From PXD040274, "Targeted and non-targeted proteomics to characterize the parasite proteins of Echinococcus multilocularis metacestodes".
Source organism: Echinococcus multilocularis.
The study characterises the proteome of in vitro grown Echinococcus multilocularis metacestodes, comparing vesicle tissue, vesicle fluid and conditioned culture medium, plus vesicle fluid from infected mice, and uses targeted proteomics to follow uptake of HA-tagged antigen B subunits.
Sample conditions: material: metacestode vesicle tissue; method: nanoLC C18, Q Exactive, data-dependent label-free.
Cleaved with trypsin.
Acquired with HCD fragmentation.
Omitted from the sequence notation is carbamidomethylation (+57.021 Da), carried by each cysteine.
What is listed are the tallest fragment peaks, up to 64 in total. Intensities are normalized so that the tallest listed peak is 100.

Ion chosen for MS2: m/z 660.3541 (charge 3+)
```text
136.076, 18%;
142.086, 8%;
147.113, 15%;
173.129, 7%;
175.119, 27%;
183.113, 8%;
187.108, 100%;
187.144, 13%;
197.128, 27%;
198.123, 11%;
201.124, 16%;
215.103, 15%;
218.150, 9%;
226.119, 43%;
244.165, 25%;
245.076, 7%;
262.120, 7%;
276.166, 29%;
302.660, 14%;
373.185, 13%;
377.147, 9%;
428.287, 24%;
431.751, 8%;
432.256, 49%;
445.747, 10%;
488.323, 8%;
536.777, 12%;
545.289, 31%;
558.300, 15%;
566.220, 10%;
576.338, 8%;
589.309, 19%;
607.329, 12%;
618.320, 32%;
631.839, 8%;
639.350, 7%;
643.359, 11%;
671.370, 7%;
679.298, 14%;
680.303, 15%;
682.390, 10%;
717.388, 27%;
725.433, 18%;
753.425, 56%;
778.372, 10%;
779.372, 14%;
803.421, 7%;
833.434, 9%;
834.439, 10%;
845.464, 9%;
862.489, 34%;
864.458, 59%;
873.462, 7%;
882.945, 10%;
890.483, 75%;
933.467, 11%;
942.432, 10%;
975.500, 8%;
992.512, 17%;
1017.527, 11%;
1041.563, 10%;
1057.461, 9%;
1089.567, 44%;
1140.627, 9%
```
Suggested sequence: RPSELVAHPQFVADGLSR (confidence 99%)
Chemical formula: C87H139N27O26 | Monoisotopic mass: 1978.0385 Da | Mass error: +1.0 ppm | Backbone bonds with an ion: 9 of 17 | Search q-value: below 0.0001 | From protein: Family C2 unassigned peptidase (C02 family) (EmuJ_000319100, A0A068XZA3) | Taxon: Echinococcus multilocularis | Stretches of unproven order: R1-V6, A13-D14, G15-S17
Peak annotations:
173.129	internal-LS-CO
175.119	y1
183.113	internal-LS-H2O
198.123	internal-PQ-CO
201.124	internal-LS
226.119	internal-PQ
373.185	internal-PQF
432.256	y4
445.747	b8 2+
536.777	y10-NH3 2+
545.289	y10 2+
558.300	b10 2+
618.320	y6
631.839	b11 2+
682.390	b6
717.388	y7
725.433	a7
753.425	b7
862.489	a8
864.458	y8
873.462	b8-NH3
890.483	b8
992.512	y9
1089.567	y10